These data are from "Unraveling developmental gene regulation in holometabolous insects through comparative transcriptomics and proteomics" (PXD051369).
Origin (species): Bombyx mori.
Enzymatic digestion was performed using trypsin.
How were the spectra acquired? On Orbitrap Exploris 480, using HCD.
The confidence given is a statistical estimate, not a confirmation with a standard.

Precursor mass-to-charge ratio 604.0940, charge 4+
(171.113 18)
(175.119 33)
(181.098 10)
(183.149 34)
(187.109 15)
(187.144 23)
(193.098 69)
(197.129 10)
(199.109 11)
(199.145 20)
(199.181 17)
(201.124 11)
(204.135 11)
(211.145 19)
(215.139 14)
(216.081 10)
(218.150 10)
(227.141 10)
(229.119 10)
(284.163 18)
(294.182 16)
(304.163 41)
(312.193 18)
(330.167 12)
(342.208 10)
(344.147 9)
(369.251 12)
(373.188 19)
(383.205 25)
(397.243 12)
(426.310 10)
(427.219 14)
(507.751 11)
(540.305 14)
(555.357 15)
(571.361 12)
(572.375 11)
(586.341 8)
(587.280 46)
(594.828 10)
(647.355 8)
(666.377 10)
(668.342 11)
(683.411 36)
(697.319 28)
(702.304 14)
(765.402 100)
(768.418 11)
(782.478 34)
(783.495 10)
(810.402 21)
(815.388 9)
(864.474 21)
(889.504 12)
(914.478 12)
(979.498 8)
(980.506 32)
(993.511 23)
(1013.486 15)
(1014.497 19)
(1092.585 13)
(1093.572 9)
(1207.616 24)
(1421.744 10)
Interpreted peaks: 175.119 y1 +R, 668.342 y5, 765.402 y6 +P, 383.205 y6++, 864.474 y7 +V, 993.511 y8 +E, 1092.585 y9 +V, 1207.616 y10 +D, 1421.744 y12 +TI, 426.310 b4, 555.357 b5 +E, 683.411 b6 +Q, 342.208 b6++, 782.478 b7 +V, 666.377 b6-NH3, 294.182 int(PIT-H2O), 312.193 int(PIT), 330.167 int(TID), 344.147 int(DVE), 540.305 int(PITID)
Proposed peptides:
1. KALLEQVPITIDVEVPNELHR - 99%
PTMs: none; Elemental formula: C108H181N29O33; Monoisotopic mass: 2412.3377 Da; Precursor mass error: +3.8 ppm; Share of listed intensity explained: 37%; Bond coverage: 12 of 20; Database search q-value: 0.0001; Protein match: K Homology domain-containing protein (A0A8R2QUL6); Location: 945-965; Neutral mass: 2412.347 Da; Order not shown by the fragments: K1-L4, P8-I9, T10-I11, N17-H20